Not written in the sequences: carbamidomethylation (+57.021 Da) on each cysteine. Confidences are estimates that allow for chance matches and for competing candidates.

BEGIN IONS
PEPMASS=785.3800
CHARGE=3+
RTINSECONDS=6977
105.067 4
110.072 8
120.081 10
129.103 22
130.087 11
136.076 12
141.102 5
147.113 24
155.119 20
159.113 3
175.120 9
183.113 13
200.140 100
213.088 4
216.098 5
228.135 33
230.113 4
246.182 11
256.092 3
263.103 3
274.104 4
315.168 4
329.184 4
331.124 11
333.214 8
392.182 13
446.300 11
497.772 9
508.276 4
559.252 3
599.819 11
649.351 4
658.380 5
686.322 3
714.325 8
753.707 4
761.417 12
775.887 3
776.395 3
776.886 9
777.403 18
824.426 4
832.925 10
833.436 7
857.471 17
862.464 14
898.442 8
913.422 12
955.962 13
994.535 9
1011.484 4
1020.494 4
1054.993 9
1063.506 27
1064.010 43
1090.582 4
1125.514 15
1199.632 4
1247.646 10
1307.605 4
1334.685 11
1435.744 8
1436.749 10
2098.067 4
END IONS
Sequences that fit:
* NISQDMTQTSGTNLTSEELRK at M+1: toss-up, 45%
* NISQ(deam)DMTQTSGTNLTSEELRK: toss-up, 45%
Precursor neutral mass: 2353.118 Da (M+1 peak)
Peak annotations (first sequence): y1 147.113; y6 761.417; y7 862.464; y11 1247.646; y12 1334.685; y13 1435.744; y15 2+ 832.925; y16 2+ 898.442; y17 2+ 955.962; y19 2+ 1063.506; b2 228.135; b3 315.168; y1-H2O 129.103; y1-NH3 130.087; y5-NH3 2+ 329.184; y15-NH3 2+ 824.426; y18-NH3 2+ 1011.484; y19-NH3 2+ 1054.993; a2 200.140; SQ internal 216.098; TQ internal 230.113; SQD internal 331.124; y19 2+ isotope 1064.010; y13 isotope 1436.749

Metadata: The biological source of the sample is Homo sapiens. Experimental condition: material: cells; extract: HLA class I bound peptides (immunoprecipitation); fraction: SCX fraction 2. How were the ions fragmented? By HCD.